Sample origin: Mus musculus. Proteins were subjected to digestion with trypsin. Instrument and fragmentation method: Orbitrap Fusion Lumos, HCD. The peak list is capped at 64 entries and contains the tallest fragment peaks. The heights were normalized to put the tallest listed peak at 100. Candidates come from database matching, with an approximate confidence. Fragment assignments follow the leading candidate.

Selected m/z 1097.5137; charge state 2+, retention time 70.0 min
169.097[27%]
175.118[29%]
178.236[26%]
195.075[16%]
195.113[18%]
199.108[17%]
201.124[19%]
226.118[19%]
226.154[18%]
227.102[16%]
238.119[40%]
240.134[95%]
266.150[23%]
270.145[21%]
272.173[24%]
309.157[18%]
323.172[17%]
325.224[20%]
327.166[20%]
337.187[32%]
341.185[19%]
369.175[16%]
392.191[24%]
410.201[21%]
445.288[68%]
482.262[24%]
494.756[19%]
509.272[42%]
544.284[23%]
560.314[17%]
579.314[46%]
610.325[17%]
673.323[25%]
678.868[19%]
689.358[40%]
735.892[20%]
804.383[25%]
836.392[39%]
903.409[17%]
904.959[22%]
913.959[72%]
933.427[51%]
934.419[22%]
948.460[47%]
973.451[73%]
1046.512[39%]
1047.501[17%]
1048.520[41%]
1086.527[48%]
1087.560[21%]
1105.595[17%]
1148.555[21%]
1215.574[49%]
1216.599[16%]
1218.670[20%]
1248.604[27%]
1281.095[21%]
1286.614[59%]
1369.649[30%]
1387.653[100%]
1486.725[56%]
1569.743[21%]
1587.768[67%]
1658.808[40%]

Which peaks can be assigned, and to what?
  175.118 y1 +R
  272.173 y2 +P
  544.284 y5 +QGS
  673.323 y6 +E
  836.392 y7 +Y
  973.451 y8 +H
  1086.527 y9 +L
  1215.574 y10 +E
  1286.614 y11 +A
  1387.653 y12 +T
  1486.725 y13 +V
  1587.768 y14 +T
  1658.808 y15 +A
  913.959 y17^2 +PA
  201.124 b2 +SL
  1369.649 y12-18
  1569.743 y14-18
  904.959 y17-18^2
  948.460 y18-98^2
  270.145 b3-98
  509.272 b6-98
  610.325 b7-98
  1048.520 precursor-98^2
  169.097 int PA
  240.134 int PAA

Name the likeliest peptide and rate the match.
SLS[Phospho]PAATVTAELHYEQGSPR (prob. 99%)

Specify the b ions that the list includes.
b2.

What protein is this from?
Phospholipid transfer protein C2CD2L (C2cd2l, Q80X80), residues 394 to 413.